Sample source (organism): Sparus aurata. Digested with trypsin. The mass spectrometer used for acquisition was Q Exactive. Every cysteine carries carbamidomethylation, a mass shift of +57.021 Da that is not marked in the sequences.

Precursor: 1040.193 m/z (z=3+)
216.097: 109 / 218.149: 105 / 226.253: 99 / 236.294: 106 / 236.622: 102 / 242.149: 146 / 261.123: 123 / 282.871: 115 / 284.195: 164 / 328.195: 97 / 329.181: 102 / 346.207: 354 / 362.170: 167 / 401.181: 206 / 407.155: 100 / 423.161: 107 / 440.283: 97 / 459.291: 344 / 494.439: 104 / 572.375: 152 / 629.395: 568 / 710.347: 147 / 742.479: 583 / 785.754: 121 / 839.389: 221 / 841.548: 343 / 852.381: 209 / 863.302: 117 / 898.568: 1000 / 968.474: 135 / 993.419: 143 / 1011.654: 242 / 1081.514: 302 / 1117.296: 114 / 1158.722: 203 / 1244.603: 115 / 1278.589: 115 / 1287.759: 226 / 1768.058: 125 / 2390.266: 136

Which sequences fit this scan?
(+42.01)-AFTGKYELESQENYEEFLGVIGLLQAK 99%

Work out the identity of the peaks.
{"SQ internal": 216.10, "y2": 218.15, "LQ internal": 242.15, "b2": 261.12, "IGL internal": 284.20, "y3-H2O": 328.20, "y3-NH3": 329.18, "y3": 346.21, "b3": 362.17, "b4-H2O": 401.18, "ENY internal": 407.16, "y4": 459.29, "y5": 572.38, "y6": 629.40, "b6": 710.35, "y7": 742.48, "b7": 839.39, "y8": 841.55, "y9": 898.57, "y10": 1011.65, "b9": 1081.51, "y11": 1158.72, "b11-H2O": 1278.59, "y12": 1287.76}

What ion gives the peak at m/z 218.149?
m/z 218.149 = y2; the last 2 residues (AK), charge 1+.

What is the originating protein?
Fatty acid binding protein 6 (FABP6, A0A671UIH7), residues 2 to 28.

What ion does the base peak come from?
m/z 898.568: y9, the last 9 residues (GVIGLLQAK), charge 1+.